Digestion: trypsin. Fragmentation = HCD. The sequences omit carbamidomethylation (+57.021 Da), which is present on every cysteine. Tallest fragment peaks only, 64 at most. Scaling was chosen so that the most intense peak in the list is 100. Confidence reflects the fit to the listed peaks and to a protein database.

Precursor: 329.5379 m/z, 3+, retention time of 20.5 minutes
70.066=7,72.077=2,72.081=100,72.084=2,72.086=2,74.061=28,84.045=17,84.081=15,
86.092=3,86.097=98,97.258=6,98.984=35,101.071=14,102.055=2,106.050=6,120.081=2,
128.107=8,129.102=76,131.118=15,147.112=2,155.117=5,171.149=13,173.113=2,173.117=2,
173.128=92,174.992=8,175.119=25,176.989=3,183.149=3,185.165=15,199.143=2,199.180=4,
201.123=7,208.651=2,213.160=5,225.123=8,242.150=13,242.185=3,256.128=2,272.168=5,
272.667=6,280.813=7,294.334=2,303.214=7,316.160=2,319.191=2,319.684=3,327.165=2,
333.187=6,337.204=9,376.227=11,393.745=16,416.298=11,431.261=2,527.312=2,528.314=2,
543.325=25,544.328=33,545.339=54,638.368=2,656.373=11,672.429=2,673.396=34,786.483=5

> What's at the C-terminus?
It is arginine (R).

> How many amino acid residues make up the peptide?
8 residues.

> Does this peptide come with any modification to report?
No, nothing to report.

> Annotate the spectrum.
175.119 is y1 +R | 303.214 is y2 +K | 416.298 is y3 +I | 208.651 is y3++ | 545.339 is y4 +E | 673.396 is y5 +Q | 337.204 is y5++ | 786.483 is y6 +L | 393.745 is y6++ | 201.123 is b2 +TV | 528.314 is y4-NH3 | 656.373 is y5-NH3 | 74.061 is a1 | 173.128 is a2 | 185.165 is int(VL-CO) | 213.160 is int(VL) | 242.150 is int(LQ) | 242.185 is int(IK) | 72.081 is imm V | 84.045 is imm E-H2O | 84.081 is imm K-NH3 | 86.097 is imm L/I | 101.071 is imm Q | 102.055 is imm E

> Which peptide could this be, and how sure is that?
TVLQEIKR (99%)

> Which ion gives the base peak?
m/z 72.081 is identified as imm V, representing the immonium ion of valine.

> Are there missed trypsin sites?
Uncut after K7; total 1.